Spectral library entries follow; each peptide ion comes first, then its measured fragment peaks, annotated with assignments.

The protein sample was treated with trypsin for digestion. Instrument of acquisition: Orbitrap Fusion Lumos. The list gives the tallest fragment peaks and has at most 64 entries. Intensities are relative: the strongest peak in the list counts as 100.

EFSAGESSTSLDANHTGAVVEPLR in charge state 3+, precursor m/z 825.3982
102.054; 8 = a1+
110.071; 8 = Imm-H
120.081; 26 = Imm-F
131.081; 10 = int. SA-CO
159.076; 17 = int. SA
175.119; 21 = y1+
187.071; 20 = int. GE
216.097; 10 = int. SAG
231.112; 39
249.123; 92 = a2+
258.107; 13 = int. AGE
259.107; 32 = b2-H2O+
274.103; 7 = int. GES
277.118; 26 = b2+
318.145; 9
328.128; 36
345.139; 12 = int. SAGE
346.140; 55 = b3-H2O+
364.149; 14 = b3+
368.227; 16 = y3-NH3+
371.171; 20
385.255; 76 = y3+
399.165; 16
417.176; 21 = b4-H2O+
474.195; 16 = b5-H2O+
514.299; 25 = y4+
613.362; 29 = y5+
623.837; 6
689.857; 7 = y13++
690.364; 9 = y13++ 13C
712.437; 22 = y6+
781.904; 6
783.471; 16 = y7+
840.493; 90 = y8+
840.937; 18
866.437; 10
918.469; 8 = y18-H2O++
941.540; 100 = y9+
1012.488; 13
1060.586; 15 = y10-H2O+
1078.598; 71 = y10+
1091.021; 8 = y22-NH3++
1099.541; 12 = y22++
1192.647; 32 = y11+
1263.679; 50 = y12+
1360.696; 7 = y13-H2O+
1378.709; 47 = y13+
1491.789; 35 = y14+
1560.806; 13 = y15-H2O+
1578.819; 40 = y15+
1578.831; 7
1662.862; 10
1748.884; 23 = y17-H2O+
1766.897; 45 = y17+
1817.907; 13
1836.909; 29 = y18-NH3+
1853.927; 76 = y18+
1964.972; 14 = y19-H2O+
1982.978; 16 = y19+
2004.968; 10
2021.985; 22 = y20-H2O+
2039.993; 64 = y20+
2111.035; 23 = y21+
2199.049; 23
ID confidence: 99%

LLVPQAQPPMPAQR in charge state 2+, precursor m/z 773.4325
110.071; 3
147.113; 3
186.087; 3
198.123; 3
199.181; 11 = a2+
226.118; 18
227.175; 26 = b2+
228.133; 3
242.150; 3
258.144; 8
275.170; 8
297.156; 13 = int. PQA
299.172; 3
314.182; 5
339.202; 12
386.138; 10
390.199; 10 = y7-NH3++
397.219; 3
425.213; 21 = int. PQAQ
471.270; 8 = y4+
482.745; 3
485.307; 44
491.750; 5
499.220; 4
500.246; 4
501.231; 7
539.769; 5
569.269; 6
600.340; 4
640.305; 9
688.362; 11
699.356; 9 = y6+
723.338; 6
741.354; 4
745.383; 33
779.386; 4 = y7-NH3+
780.363; 22
796.412; 100 = y7+
798.372; 43
876.421; 12
883.463; 5
893.445; 6
907.439; 4 = y8-NH3+
911.458; 23
924.468; 14 = y8+
933.444; 49
965.437; 4
982.492; 5
983.474; 4
995.507; 27 = y9+
1004.482; 31
1021.506; 3
1034.504; 9
1039.515; 9
1068.543; 5
1096.535; 34
1123.567; 4 = y10+
1174.575; 5
1203.592; 7 = y11-NH3+
1220.618; 80 = y11+
1231.611; 11
1261.666; 5
1302.645; 6
1319.682; 5 = y12+
ID confidence: 99%

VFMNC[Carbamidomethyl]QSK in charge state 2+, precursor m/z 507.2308
104.053; 4 = Imm-M
110.071; 4
120.081; 64 = Imm-F
125.107; 3
129.102; 11 = y1-H2O+
130.086; 6 = y1-NH3+
147.113; 10 = y1+
155.117; 6
173.128; 34
175.119; 7
183.113; 8
201.123; 19
203.117; 7
219.149; 61 = a2+
234.145; 5 = y2+
246.091; 4 = int. MN
247.143; 19 = b2+
251.125; 14
260.196; 4
270.144; 19
275.081; 5 = int. NC[Carbamidomethyl]
289.096; 6 = int. C[Carbamidomethyl]Q
301.186; 8
344.193; 5 = y3-H2O+
345.176; 8 = y3-NH3+
355.117; 9
362.203; 7 = y3+
374.249; 12
397.255; 10
406.119; 7 = int. MNC[Carbamidomethyl]
423.145; 4
468.202; 10
473.319; 11
505.208; 4 = y4-NH3+
522.233; 20 = y4+
534.177; 3 = int. MNC[Carbamidomethyl]Q
555.235; 5
557.285; 7
568.319; 4
581.286; 3
585.354; 3
603.364; 6
614.306; 51
619.249; 8 = y5-NH3+
636.275; 45 = y5+
640.321; 4
642.265; 4
668.318; 9
687.394; 7
702.308; 8
715.386; 14
717.386; 3
718.393; 15
727.390; 31
750.293; 8 = y6-NH3+
755.349; 9
767.315; 100 = y6+
796.411; 11
814.422; 67
869.459; 3
883.440; 3
901.454; 67
914.385; 16 = y7+
915.385; 27
ID confidence: 99%

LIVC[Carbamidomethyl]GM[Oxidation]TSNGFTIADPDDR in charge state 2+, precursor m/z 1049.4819
100.595; 2
105.186; 1
107.055; 1
114.386; 1
117.101; 3
120.980; 2
133.042; 2 = Imm-C(cam)
136.075; 2
147.112; 2
149.502; 2
175.119; 14 = y1+
178.213; 4
199.180; 17 = a2+
218.059; 2 = int. C[Carbamidomethyl]G
222.013; 2
226.119; 2
227.174; 18 = b2+
234.123; 3
253.084; 6
260.105; 4 = int. VC[Carbamidomethyl]
262.117; 4
286.948; 2
290.112; 3
290.145; 36 = y2+
301.094; 2
317.128; 3 = int. VC[Carbamidomethyl]G
326.244; 3 = b3+
333.155; 5
365.093; 5 = int. C[Carbamidomethyl]GM[Oxidation]
416.147; 6
448.132; 3
451.940; 2
466.140; 3 = int. C[Carbamidomethyl]GM[Oxidation]T
485.206; 7 = y4-NH3+
502.224; 100 = y4+
581.268; 3
616.313; 4
617.246; 10 = y5+
688.292; 13 = y6+
801.368; 10 = y7+
883.384; 3
902.419; 15 = y8+
1106.508; 10 = y10+
1220.545; 5 = y11+
1307.575; 11 = y12+
1408.624; 8 = y13+
1548.677; 5 = y15-CH4SO+
1708.694; 3
ID confidence: 99%